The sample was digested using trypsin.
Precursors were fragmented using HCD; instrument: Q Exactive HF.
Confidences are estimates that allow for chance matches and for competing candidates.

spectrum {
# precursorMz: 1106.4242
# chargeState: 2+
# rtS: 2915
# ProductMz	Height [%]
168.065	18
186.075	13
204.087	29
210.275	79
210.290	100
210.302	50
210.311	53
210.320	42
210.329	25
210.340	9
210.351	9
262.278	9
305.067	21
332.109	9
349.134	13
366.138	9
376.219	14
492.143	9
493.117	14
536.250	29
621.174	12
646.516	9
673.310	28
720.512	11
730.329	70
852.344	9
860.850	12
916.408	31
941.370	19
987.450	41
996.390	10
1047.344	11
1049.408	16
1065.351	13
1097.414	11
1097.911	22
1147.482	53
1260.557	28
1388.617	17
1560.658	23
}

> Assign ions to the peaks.
y3 = 376.219, y4 = 536.250, y5 = 673.310, y6 = 730.329, y7 = 916.408, y8 = 987.450, y9 = 1147.482, y10 = 1260.557, y11 = 1388.617, y13 = 1560.658, y14(2+) = 860.850, b3 = 332.109, b4 = 492.143, b9 = 1065.351, y14-NH3(2+) = 852.344, y16-H2O(2+) = 996.390, b9-H2O = 1047.344, precursor-H2O(2+) = 1097.414, precursor-NH3(2+) = 1097.911, internal C[Carbamidomethyl]C[Carbamidomethyl]GD = 493.117

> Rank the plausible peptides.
{"DSEC[Carbamidomethyl]C[Carbamidomethyl]GDQLC[Carbamidomethyl]AWGHC[Carbamidomethyl]TQK": "99%"}

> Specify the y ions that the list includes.
y3, y4, y5, y6, y7, y8, y9, y10, y11, y13 and y14.